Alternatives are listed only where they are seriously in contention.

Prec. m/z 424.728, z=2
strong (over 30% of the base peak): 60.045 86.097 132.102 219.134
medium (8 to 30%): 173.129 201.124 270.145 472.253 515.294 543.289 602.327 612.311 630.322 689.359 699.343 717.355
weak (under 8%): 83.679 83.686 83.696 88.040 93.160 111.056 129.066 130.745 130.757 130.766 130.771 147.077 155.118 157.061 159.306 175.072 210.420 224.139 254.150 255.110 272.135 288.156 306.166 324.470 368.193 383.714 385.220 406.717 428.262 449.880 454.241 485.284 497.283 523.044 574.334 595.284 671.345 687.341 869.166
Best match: DRLSASSL 0.99
Modified residues: none | Calculated monoisotopic mass: 847.4399 Da | Explained intensity: 83% | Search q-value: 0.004 | Protein match: Heterogeneous nuclear ribonucleoprotein U (HNRNPU, Q00839) | Species: Homo sapiens
Ions assigned:
  60.045 immonium S
  86.097 immonium L/I
  88.040 a1
  132.102 y1
  147.077 internal SS-CO
  157.061 internal SS-H2O
  175.072 internal SS
  201.124 y2-H2O
  219.134 y2
  255.110 b2-NH3
  272.135 b2
  288.156 y3-H2O
  306.166 y3
  368.193 b3-NH3
  385.220 b3
  428.262 internal RLSA
  454.241 b4-H2O
  472.253 b4
  515.294 a5
  543.289 b5
  602.327 a6
  612.311 b6-H2O
  630.322 b6
  689.359 a7
  699.343 b7-H2O
  717.355 b7

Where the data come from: Source organism: Homo sapiens. Sample details: material: leukemic blasts; clinical group: acute myeloid leukemia; extract: MHC class I peptides. No protease step here; the peptides were measured undigested. Measured on Q Exactive HF.